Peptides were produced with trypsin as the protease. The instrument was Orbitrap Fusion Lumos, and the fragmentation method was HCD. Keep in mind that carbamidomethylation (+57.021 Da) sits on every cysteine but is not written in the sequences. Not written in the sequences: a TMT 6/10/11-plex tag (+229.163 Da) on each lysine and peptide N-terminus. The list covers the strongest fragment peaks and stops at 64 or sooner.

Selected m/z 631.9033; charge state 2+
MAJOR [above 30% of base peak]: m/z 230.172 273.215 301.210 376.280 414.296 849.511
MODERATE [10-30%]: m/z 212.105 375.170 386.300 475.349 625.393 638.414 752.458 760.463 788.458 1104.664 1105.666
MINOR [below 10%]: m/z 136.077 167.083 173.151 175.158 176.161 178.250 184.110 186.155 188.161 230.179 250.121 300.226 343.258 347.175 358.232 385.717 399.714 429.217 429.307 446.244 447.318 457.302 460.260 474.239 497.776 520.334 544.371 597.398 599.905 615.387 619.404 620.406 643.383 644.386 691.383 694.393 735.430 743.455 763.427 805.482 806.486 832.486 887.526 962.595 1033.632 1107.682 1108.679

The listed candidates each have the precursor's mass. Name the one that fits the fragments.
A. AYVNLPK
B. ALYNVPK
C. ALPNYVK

Result: C, ALPNYVK.

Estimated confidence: almost certain
Identified fragments: 376.28: y1; 475.35: y2; 638.41: y3; 752.46: y4; 849.51: y5; 962.60: y6; 301.21: b1; 414.30: b2; 625.39: b4; 788.46: b5; 887.53: b6; 620.41: y3-H2O; 735.43: y4-NH3; 832.49: y5-NH3; 273.22: a1; 386.30: a2; 597.40: a4; 760.46: a5; 184.11: internal PN-CO; 212.11: internal PN; 375.17: internal PNY; 474.24: internal PNYV; 136.08: imm Y; 230.17: cleaved tag